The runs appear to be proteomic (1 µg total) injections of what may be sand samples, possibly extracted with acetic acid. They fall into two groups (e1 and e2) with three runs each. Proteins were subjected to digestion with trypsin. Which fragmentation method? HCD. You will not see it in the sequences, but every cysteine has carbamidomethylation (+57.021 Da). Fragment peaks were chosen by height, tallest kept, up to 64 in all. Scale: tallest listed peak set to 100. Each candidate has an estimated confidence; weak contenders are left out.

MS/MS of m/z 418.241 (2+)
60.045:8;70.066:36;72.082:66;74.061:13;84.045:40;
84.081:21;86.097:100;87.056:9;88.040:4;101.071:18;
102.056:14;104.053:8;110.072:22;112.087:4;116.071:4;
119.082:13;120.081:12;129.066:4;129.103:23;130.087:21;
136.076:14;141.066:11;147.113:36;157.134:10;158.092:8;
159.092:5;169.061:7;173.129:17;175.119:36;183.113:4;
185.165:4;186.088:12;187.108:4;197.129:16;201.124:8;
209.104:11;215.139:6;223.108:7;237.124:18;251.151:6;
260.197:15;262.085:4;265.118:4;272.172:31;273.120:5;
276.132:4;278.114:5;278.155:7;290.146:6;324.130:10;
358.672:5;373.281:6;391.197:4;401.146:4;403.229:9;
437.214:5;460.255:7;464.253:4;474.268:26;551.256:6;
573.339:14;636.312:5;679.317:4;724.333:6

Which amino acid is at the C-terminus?
K = lysine.

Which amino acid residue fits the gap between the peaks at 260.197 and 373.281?
The gap equals 113.084 and corresponds to leucine or isoleucine (L/I), which has a residue mass of 113.084.

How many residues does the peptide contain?
Number of residues: 7.

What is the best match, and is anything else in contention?
ANNYILK 0.90

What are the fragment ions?
mz,ion
84.081,immonium K-NH3
86.097,immonium L/I
87.056,immonium N
129.103,y1-H2O
130.087,y1-NH3
136.076,immonium Y
147.113,y1
158.092,a2
169.061,b2-NH3
186.088,b2
260.197,y2
373.281,y3
391.197,internal-NYI

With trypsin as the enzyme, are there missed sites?
No missed sites.